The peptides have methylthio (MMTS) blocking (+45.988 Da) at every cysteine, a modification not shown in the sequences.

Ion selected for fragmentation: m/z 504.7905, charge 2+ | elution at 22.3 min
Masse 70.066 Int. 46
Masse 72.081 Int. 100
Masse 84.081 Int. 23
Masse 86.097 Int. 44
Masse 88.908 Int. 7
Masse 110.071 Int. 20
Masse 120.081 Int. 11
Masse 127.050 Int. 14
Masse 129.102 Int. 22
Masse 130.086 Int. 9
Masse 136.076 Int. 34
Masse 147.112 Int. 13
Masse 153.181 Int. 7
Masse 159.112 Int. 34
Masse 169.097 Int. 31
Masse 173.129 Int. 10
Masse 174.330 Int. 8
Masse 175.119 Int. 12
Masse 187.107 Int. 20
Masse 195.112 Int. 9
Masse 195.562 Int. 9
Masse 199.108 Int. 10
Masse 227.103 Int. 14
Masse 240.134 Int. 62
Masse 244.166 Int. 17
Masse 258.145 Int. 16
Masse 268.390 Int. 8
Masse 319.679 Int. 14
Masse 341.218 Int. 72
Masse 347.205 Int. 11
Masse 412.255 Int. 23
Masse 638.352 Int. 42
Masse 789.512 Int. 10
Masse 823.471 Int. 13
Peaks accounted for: imm P 70.066, imm V 72.081, imm K-NH3 84.081, imm L/I 86.097, y1-H2O 129.102, y1-NH3 130.086, y1 147.112, a2 159.112, b2-H2O 169.097, b2 187.107, internal PP 195.112, internal PE-CO 199.108, internal PE 227.103, b3-H2O 240.134, y2 244.166, b3 258.145, y6++ 319.679, y3 341.218, y4 412.255, y6 638.352
ID: VSALPEAPPK
Chance of being right: 99%
PTMs: none | Theoretical neutral mass: 1007.5651 Da | Mass error: +1.3 ppm | Explained intensity: 78% | Protein: ATP synthase subunit d, mitochondrial (LOC103510015, Q0PXU6) | Protein positions: 42-51 | Order not fixed by the main ion series: V1-S2, P5-E6

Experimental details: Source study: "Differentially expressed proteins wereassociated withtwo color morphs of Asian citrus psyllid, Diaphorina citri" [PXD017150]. Sampled organism(s): Diaphorina citri. The proteins were cleaved with trypsin. Mass spectrometer: Q Exactive.